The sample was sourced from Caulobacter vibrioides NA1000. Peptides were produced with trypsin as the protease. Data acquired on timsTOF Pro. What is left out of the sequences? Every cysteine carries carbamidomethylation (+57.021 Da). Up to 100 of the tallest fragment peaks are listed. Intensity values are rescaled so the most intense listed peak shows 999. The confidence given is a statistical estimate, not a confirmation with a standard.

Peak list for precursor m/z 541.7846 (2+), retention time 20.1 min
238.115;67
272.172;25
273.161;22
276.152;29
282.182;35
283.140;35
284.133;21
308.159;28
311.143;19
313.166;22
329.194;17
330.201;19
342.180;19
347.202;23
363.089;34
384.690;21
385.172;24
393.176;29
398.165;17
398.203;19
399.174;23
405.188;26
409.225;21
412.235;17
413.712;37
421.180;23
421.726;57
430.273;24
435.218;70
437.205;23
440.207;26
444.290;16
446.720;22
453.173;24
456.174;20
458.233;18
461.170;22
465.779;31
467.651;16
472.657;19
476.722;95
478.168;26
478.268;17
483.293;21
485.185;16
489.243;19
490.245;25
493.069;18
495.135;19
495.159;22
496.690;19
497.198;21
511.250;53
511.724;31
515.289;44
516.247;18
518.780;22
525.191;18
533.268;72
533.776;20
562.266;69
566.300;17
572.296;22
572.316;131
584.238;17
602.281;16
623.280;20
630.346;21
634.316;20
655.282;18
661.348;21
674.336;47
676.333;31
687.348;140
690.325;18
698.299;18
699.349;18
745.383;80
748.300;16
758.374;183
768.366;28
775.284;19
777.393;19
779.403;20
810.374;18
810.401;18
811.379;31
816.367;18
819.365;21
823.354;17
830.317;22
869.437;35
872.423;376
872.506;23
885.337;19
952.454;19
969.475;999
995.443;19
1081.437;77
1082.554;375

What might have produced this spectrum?
* IPNADGSVGPR - 0.99

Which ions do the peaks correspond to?
272.17	y2
283.14	internal PNA
308.16	b3-NH3
329.19	y3
398.17	internal PNAD
476.72	y10-NH3^2
511.25	b5
515.29	y5
533.27	parent-NH3^2
572.32	y6
687.35	y7
758.37	y8
872.42	y9
952.45	y10-NH3
969.48	y10
1082.55	parent

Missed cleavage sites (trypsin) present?
No, none.

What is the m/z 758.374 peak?
Peak at m/z 758.374, assigned y8: the last 8 residues (ADGSVGPR), charge 1+.